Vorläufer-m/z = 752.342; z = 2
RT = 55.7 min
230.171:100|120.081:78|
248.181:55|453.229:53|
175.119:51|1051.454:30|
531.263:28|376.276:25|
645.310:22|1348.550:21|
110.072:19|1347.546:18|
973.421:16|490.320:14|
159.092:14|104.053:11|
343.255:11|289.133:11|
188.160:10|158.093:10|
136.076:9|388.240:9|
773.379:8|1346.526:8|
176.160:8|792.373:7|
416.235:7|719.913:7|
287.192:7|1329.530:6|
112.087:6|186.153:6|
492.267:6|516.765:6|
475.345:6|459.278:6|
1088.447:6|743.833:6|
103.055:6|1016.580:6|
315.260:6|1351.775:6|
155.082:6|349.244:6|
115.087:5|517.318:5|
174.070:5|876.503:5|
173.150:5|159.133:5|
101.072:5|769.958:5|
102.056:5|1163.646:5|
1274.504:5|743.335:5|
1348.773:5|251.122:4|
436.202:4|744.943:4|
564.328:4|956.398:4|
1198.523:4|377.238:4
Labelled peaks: 175.119 y1 +R | 453.229 y3 +FM | 973.421 y8 | 1088.447 y9 +D | 287.192 b1 +[TMT6plex]-G | 416.235 b2 +E | 531.263 b3 +D | 645.310 b4 +N | 792.373 b5 +F | 1051.454 b8 +GSD | 1198.523 b9 +F | 158.093 y1-NH3 | 289.133 y2-NH3 | 436.202 y3-NH3 | 956.398 y8-NH3 | 388.240 a2 | 743.335 precursor-H2O^2 | 743.833 precursor-NH3^2 | 102.056 imm E | 104.053 imm M | 112.087 imm R-NH3 | 120.081 imm F | 230.171 tag ion
Interpretation: [TMT6plex]-GEDNFGSDFMR (firm)
Elemental formula: C61[13C]4H95N16[15N]O22S
Cleavages seen: 8 of 10
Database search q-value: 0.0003
Taxon: Oreochromis niloticus
Precursor neutral mass: 1502.669 Da
Order not fixed by the main ion series: G6-D8

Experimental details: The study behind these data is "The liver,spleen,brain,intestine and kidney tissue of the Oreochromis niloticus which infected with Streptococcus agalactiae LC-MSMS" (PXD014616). Biological source: Oreochromis niloticus niloticus. Sample conditions: fraction: 5. Enzyme: trypsin. Instrument: Q Exactive; fragmentation: HCD.